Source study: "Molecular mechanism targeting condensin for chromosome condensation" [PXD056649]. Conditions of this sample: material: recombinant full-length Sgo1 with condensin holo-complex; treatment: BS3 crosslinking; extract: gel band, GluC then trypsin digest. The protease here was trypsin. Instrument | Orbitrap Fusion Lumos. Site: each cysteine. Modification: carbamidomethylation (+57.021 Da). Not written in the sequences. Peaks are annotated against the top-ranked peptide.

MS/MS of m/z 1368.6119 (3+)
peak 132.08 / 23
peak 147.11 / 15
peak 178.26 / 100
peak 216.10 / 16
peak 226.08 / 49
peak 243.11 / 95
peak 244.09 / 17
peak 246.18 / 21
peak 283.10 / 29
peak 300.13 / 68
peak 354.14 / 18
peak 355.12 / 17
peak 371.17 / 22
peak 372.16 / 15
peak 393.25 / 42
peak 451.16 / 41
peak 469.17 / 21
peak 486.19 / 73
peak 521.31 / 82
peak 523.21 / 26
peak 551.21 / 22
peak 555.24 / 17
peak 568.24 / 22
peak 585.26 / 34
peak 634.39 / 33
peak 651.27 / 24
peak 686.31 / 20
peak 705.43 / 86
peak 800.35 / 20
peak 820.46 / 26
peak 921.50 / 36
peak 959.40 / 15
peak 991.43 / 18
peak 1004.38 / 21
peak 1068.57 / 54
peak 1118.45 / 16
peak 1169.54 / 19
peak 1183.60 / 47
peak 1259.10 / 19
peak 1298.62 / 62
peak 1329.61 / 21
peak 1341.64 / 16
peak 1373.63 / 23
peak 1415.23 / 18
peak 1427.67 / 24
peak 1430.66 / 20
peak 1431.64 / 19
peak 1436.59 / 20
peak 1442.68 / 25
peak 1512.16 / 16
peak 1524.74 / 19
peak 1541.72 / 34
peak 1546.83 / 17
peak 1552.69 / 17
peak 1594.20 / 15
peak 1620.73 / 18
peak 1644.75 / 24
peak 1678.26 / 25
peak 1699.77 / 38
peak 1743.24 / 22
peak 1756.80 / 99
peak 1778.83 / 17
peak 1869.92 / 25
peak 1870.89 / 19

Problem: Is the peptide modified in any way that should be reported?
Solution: Yes - oxidation on M21.

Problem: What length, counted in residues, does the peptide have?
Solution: A total of 38 residues.

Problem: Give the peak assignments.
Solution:
| m/z | ion |
|---|---|
| 147.11 | y1 |
| 246.18 | y2 |
| 393.25 | y3 |
| 521.31 | y4 |
| 634.39 | y5 |
| 705.43 | y6 |
| 820.46 | y7 |
| 921.50 | y8 |
| 1068.57 | y9 |
| 1183.60 | y10 |
| 1298.62 | y11 |
| 1427.67 | y12 |
| 1541.72 | y13 |
| 1699.77 | y15 |
| 1756.80 | y16 |
| 243.11 | b2 |
| 300.13 | b3 |
| 371.17 | b4 |
| 486.19 | b5 |
| 585.26 | b6 |
| 686.31 | b7 |
| 800.35 | b8 |
| 226.08 | b2-NH3 |
| 283.10 | b3-NH3 |
| 354.14 | b4-NH3 |
| 469.17 | b5-NH3 |
| 568.24 | b6-NH3 |
| 216.10 | int(TN) |
| 244.09 | int(QD) |

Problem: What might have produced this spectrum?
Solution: NQGADVTNTTQDNGGDKELEM(ox)IGGTNEDDFTDAIQFVK
Conf.: very high, 99%

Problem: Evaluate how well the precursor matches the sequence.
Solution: The calculated value is m/z 1368.6135, and the resulting error is -1.1 ppm.

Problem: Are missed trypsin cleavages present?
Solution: 1 altogether: after K17.

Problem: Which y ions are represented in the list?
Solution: y1, y2, y3, y4, y5, y6, y7, y8, y9, y10, y11, y12, y13, y15 and y16.

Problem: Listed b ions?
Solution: b2, b3, b4, b5, b6, b7 and b8.